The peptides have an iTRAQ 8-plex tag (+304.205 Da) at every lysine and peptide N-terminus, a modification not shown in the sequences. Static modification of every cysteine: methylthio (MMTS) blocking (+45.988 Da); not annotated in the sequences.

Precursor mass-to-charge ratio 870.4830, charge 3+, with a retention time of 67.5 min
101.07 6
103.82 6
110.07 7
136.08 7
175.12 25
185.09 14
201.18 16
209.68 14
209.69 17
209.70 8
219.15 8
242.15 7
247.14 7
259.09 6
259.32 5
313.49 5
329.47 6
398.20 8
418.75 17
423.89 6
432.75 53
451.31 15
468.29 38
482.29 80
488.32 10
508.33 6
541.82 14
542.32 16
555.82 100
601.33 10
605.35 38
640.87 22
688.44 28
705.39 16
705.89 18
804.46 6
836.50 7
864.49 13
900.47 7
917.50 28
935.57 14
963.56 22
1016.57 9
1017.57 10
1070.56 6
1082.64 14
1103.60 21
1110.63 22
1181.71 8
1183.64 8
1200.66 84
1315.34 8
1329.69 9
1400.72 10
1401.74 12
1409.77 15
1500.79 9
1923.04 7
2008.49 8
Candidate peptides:
1) RFQQVFVAEPSVNDTVSILR [near certain]
Modifications: only the fixed ones
Calculated mass: 2608.4280 Da
Mass error: -0.3 ppm
Cleavages seen: 12 of 19
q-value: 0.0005
Protein match: Clp R domain-containing protein (LOC123094044, A0A3B6IYI4)
Position in protein: 343-362
Fragment matches: {"imm(Q)": 101.07, "y1": 175.12, "PS internal": 185.09, "VF-CO internal": 219.15, "VF internal": 247.14, "PSVN internal": 398.20, "b4++": 432.75, "b5++": 482.29, "y4": 488.32, "b6++": 555.82, "b7++": 605.35, "b8++": 640.87, "y6": 688.44, "b9++": 705.39, "b9++ 13C": 705.89, "a4": 836.50, "b4": 864.49, "y8-NH3": 900.47, "y8": 917.50, "a5": 935.57, "b5": 963.56, "y9": 1016.57, "y9 13C": 1017.57, "a6": 1082.64, "y10": 1103.60, "b6": 1110.63, "y11": 1200.66, "y12": 1329.69, "y13": 1400.72, "b9": 1409.77}

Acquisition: Taxon: Triticum aestivum. Recorded for this sample: strain: near-isogenic line pair qDSI.4B.1-8; material: flag leaf; time: 7 days after anthesis; fraction: 8. Proteins were subjected to digestion with trypsin. These spectra were measured on Q Exactive HF.